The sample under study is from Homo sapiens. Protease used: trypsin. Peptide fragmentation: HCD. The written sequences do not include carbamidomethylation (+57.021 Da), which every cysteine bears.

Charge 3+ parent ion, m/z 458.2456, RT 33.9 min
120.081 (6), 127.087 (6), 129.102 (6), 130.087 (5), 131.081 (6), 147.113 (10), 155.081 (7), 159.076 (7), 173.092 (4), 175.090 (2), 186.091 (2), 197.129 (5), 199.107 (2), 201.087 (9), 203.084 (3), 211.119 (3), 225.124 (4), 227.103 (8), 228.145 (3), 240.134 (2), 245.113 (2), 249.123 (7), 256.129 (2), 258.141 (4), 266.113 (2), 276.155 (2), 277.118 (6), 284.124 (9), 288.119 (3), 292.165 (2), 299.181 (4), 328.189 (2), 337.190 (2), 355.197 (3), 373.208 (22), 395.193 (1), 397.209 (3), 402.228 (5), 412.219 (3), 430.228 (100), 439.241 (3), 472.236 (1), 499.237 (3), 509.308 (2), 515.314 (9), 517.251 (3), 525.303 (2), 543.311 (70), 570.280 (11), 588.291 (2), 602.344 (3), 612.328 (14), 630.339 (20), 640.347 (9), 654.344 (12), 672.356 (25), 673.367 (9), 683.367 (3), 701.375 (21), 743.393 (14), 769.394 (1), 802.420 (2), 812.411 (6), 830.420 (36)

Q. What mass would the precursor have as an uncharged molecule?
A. The expression (m/z − 1.00728) × 3 evaluates to 1371.715 Da.

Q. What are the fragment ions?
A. 147.113 (y1+ +K) | 276.155 (y2+ +E) | 373.208 (y3+ +P) | 672.356 (y6+ +ELG) | 743.393 (y7+ +A) | 228.145 (b2+ +AR) | 299.181 (b3+ +A) | 543.311 (b5+ +ML) | 630.339 (b6+ +S) | 701.375 (b7+ +A) | 830.420 (b8+ +E) | 129.102 (y1-H2O+) | 130.087 (y1-NH3+) | 258.141 (y2-H2O+) | 355.197 (y3-H2O+) | 412.219 (y4-H2O+) | 654.344 (y6-H2O+) | 211.119 (b2-NH3+) | 612.328 (b6-H2O+) | 683.367 (b7-H2O+) | 812.411 (b8-H2O+) | 515.314 (a5+) | 602.344 (a6+) | 802.420 (a8+) | 127.087 (int GP-CO) | 131.081 (int SA-CO) | 155.081 (int GP) | 159.076 (int SA) | 173.092 (int AE-CO) | 175.090 (int AM-CO) | 199.107 (int PE-CO) | 201.087 (int AE) | 203.084 (int AM) | 227.103 (int PE) | 266.113 (int GPE-H2O) | 284.124 (int GPE) | 288.119 (int SAE) | 397.209 (int ELGP)

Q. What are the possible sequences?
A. ARAMLSAELGPEK
Match confidence: high